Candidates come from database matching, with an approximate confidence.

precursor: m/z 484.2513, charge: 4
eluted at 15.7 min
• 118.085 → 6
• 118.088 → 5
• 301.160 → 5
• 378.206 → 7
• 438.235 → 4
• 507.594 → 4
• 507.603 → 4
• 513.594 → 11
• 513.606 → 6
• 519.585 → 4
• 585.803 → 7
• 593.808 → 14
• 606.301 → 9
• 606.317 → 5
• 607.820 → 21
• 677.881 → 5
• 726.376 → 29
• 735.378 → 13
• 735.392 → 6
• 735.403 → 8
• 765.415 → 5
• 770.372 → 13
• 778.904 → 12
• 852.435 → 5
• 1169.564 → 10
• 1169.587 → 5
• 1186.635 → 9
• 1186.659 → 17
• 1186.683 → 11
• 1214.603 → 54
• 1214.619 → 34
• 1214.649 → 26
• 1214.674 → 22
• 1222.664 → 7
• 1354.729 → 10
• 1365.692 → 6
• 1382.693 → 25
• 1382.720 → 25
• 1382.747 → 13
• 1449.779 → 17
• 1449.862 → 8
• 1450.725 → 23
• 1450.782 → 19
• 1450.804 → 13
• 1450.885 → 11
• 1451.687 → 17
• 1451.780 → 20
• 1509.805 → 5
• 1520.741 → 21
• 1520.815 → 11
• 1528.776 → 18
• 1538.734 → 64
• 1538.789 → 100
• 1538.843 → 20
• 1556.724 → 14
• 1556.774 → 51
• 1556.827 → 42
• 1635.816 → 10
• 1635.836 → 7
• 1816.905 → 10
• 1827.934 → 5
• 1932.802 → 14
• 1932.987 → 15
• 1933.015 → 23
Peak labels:
m/z 118.085: y1
m/z 378.206: y3
m/z 301.160: b3
m/z 438.235: b4
m/z 1214.619: b10
m/z 607.820: b10^2
m/z 1382.720: b12
m/z 735.378: b13^2
m/z 1556.774: b14
m/z 778.904: b14^2
m/z 519.585: b14^3
m/z 1816.905: b16
m/z 606.301: b16^3
m/z 852.435: b7-NH3
m/z 1365.692: b12-NH3
m/z 1451.687: b13-H2O
m/z 726.376: b13-H2O^2
m/z 1538.734: b14-H2O
m/z 770.372: b14-NH3^2
m/z 1635.816: b15-H2O
m/z 1186.635: a10
m/z 1354.729: a12
m/z 1528.776: a14
Rank 1: SGRHQFRPTFPASSPYV
Posterior probability: 90%
Runners-up: none found
Modified residues: none
Elemental formula: C88H128N26O24
Share of listed intensity explained: 37%
Cleavages seen: 7 of 16
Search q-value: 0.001
Organism: Homo sapiens
Observed mass: 1932.976 Da

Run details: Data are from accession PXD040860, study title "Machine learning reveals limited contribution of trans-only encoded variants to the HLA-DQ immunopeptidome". Taxonomy: Homo sapiens. The sample: run type: fraction series; strain: IHW09075; material: HLA-homozygous B lymphoblastoid cells; medium: RPMI with 15% fetal bovine serum and sodium pyruvate; extract: HLA-DQ-bound peptides (SPVL3 antibody affinity eluate); fraction: RP-HPLC fraction 21. Enzyme: none (no digestion step). The instrument was TripleTOF 5600.